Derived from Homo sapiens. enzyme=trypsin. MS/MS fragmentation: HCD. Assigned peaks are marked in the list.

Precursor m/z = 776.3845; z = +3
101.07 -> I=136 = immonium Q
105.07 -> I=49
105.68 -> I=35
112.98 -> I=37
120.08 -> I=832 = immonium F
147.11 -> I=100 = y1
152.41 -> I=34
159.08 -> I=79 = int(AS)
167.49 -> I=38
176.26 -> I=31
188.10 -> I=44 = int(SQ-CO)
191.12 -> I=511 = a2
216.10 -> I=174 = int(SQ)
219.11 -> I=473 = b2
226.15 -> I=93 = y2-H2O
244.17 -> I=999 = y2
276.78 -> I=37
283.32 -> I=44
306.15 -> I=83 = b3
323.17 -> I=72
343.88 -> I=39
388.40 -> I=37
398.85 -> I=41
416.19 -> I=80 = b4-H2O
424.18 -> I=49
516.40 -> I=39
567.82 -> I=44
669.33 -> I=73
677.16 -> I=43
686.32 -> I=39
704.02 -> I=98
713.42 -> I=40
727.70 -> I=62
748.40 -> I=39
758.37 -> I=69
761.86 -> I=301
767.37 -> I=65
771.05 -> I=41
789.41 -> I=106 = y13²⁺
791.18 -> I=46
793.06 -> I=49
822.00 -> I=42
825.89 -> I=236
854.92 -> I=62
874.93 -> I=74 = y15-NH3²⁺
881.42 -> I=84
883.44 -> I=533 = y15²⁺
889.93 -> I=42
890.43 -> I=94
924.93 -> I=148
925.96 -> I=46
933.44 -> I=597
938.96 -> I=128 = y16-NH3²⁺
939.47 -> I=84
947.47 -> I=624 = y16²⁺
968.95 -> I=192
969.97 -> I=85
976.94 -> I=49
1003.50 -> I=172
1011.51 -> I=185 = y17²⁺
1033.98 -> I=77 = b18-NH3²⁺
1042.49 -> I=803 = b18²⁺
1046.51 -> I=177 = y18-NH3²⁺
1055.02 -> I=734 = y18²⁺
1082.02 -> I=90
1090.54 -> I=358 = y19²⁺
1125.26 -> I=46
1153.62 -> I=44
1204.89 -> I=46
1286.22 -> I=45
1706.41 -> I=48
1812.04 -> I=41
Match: FASQQGMTAYGTRRHLYDPK
Reliability: 0.90
Not ruled out: -
Modified residues: none | Calculated monoisotopic mass: 2326.1277 Da | Intensity explained: 66% | From protein: Calponin-1 (CNN1, P51911) | Position in protein: 173-192 | Residues the ladder does not order: G6-M7, T8-D18